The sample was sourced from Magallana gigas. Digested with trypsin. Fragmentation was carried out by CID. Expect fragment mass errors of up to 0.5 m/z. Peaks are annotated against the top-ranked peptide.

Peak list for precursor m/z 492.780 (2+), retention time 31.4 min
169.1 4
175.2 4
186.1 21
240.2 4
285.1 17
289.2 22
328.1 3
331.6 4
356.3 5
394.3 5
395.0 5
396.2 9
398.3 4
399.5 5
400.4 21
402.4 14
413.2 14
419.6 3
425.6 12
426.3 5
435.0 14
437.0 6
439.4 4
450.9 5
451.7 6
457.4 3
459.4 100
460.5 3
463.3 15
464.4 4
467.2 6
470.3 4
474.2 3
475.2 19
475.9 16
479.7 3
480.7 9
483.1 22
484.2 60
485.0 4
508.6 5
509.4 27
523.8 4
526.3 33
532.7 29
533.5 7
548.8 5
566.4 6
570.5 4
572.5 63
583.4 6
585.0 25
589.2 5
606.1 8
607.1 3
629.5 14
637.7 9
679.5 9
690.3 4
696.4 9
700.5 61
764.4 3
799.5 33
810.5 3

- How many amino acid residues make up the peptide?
  The peptide is 9 residues long.

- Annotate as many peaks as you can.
  175.2 = y1 +R; 289.2 = y2 +N; 402.4 = y3 +L; 459.4 = y4 +G; 572.5 = y5 +L; 700.5 = y6 +Q; 799.5 = y7 +V; 400.4 = y7++; 186.1 = b2 +AN; 285.1 = b3 +V; 413.2 = b4 +Q; 526.3 = b5 +L; 583.4 = b6 +G; 696.4 = b7 +L; 810.5 = b8 +N; 169.1 = b2-NH3; 396.2 = b4-NH3; 509.4 = b5-NH3; 566.4 = b6-NH3; 679.5 = b7-NH3; 484.2 = precursor-H2O++; 460.5 = y4 13C

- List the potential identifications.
  ANVQLGLNR
Reliability: 99%
Could also be: none

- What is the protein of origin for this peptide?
  Tektin (A0A8W8IGH4), residues 274 to 282; it is shared, with other genes numbering 3.

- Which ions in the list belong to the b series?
  b2, b3, b4, b5, b6, b7 and b8.

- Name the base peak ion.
  m/z 459.4 corresponds to y4, i.e. the last 4 residues (GLNR), charge 1+.